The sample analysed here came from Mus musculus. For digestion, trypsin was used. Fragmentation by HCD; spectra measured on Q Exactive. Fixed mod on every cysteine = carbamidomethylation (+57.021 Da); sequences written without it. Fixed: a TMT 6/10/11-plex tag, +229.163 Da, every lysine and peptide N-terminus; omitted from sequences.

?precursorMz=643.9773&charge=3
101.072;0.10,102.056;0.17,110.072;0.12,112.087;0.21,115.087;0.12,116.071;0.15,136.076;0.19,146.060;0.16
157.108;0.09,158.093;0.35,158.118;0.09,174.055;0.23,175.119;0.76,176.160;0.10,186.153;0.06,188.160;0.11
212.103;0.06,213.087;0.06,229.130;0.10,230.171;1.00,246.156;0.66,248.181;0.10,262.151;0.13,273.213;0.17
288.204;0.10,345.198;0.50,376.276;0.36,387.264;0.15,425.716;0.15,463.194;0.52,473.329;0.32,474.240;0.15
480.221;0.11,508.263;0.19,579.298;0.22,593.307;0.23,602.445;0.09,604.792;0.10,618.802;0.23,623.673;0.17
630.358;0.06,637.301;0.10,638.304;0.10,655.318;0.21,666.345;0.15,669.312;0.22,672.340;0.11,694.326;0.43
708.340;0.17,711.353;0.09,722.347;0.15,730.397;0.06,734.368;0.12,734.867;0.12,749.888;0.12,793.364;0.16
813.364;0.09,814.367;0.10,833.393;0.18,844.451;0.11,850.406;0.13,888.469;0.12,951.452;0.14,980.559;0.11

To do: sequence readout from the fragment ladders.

The uncharged mass of the precursor at m/z 643.9773 (3+) is 1928.910 Da.

y ladder, read from the C-terminal end, beginning with water plus a proton (19.018):
y1 175.119: +156.101 = R
y2 262.151: +87.032 = S
y 480.221: +218.070 = a gap, perhaps A + M(+15.99), or M + S
y 593.307: +113.086 = L/I
y 722.347: +129.040 = E
y 850.406: +128.059 = Q
y 951.452: +101.046 = T
The whole peptide (MH+) lies 978.47 above the last y ion, matching a stretch of undetermined residues

The b ladder begins at 1.007 (a proton) and is read from the N-terminus:
b1 345.198: +344.191 = D with the terminal +229.16
b2 508.263: +163.065 = Y
b3 579.298: +71.035 = A
b4 694.326: +115.028 = D

Between the cleavages of b 694.326 and y 951.452, by the precursor mass: 285.15 = a gap, perhaps E + R, or V + W

Combined: DYAD[gap 285.15]TQEL[gap 218.070]SR. These steps give only the mass of each gap. I and L are not distinguished.

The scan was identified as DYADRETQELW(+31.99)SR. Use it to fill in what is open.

285.15 Da is RE, whose residues add up to 285.144.
218.070 Da is W(+31.99), whose residues add up to 218.069.
Its calculated mass is 1928.907 Da, and the precursor gives 1928.910.

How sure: probable, 90%
Marked peaks:
Imm-Q: 101.07
Imm-E: 102.06
Imm-R-NH3: 112.09
Imm-Y: 136.08
y1-H2O: 157.11
y1-NH3: 158.09
y1: 175.12
tag ion: 230.17
y2: 262.15
b1: 345.20
b5 2+: 425.72
y3-NH3: 463.19
y3: 480.22
b2: 508.26
b3: 579.30
y4: 593.31
b8 2+: 604.79
y9 2+: 618.80
precursor-NH3 3+: 638.30
b9 2+: 669.31
b4: 694.33
y5: 722.35
y12 2+: 793.36
b5-NH3: 833.39
y6: 850.41
y7: 951.45